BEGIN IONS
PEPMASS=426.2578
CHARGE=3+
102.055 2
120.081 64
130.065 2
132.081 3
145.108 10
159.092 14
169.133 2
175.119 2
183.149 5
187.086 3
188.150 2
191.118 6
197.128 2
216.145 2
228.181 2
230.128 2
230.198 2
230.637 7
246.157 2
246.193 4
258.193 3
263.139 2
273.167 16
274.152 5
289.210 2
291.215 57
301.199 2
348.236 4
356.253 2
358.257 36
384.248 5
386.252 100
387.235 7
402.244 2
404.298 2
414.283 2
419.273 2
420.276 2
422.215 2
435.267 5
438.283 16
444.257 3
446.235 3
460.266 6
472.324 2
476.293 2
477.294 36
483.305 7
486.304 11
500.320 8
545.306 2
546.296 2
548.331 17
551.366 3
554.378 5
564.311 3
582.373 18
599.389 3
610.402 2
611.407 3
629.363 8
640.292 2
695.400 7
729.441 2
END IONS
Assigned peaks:
291.215  y1 +K(itraq4)
477.294  y2 +W
548.331  y3 +A
695.400  y4 +F
216.145  b1 +(itraq4)-A
273.167  b2 +G
386.252  b3 +I
483.305  b4 +P
582.373  b5 +V
729.441  b6 +F
460.266  y2-NH3
230.637  y2-NH3 2+
188.150  a1
358.257  a3
554.378  a5
169.133  internal PV-CO
197.128  internal PV
120.081  Imm-F
159.092  Imm-W
145.108  cleaved tag
Match: (itraq4)-AGIPVFAWK(itraq4) (prob. 0.99)
PTMs: an iTRAQ 4-plex tag on the N-terminus and an iTRAQ 4-plex tag on K9
Molecular formula: C58[13C]6H97N13[15N]2O12
Share of listed intensity explained: 73%
Cleavages seen: 8 of 8
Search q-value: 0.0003
Order not fixed by the main ion series: none

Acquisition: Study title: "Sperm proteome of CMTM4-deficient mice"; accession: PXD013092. organism=Mus musculus. Conditions of this sample: material: sperm; itraq mix: Cmtm4 knockout and wild type. Peptides were produced with trypsin as the protease. The instrument in this experiment was Q Exactive.